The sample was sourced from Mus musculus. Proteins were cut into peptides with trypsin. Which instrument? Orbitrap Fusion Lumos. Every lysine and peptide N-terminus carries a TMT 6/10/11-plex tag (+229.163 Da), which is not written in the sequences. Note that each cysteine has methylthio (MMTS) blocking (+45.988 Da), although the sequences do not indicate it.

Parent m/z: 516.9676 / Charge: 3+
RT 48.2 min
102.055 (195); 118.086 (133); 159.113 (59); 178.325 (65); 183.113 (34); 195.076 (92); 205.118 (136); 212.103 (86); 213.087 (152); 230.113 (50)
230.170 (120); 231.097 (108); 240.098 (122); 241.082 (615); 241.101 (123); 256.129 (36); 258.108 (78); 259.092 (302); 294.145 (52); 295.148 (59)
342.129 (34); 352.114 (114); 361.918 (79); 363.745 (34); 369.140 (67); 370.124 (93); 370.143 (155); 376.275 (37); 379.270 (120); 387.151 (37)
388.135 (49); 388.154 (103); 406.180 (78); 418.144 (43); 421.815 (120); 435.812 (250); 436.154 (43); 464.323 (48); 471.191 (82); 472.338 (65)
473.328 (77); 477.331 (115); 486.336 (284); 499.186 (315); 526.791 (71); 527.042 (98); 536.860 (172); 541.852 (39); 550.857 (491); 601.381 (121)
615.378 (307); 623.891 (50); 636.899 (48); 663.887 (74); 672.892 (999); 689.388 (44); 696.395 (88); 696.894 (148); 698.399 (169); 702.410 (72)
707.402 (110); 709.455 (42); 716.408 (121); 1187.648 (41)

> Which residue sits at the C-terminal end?
V = valine.

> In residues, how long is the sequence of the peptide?
The peptide has 10 residues.

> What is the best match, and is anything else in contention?
  KLGLTEEDSV [very high]

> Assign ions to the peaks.
immonium E at 102.06, y1 at 118.09, y2 at 205.12, tag ion at 230.17, b3^2 at 379.27, b4^2 at 435.81, b5-18^2 at 477.33, b5^2 at 486.34, b6-18^2 at 541.85, b6^2 at 550.86, b7^2 at 615.38, b8-18^2 at 663.89, b8^2 at 672.89, b9-18^2 at 707.40, b9^2 at 716.41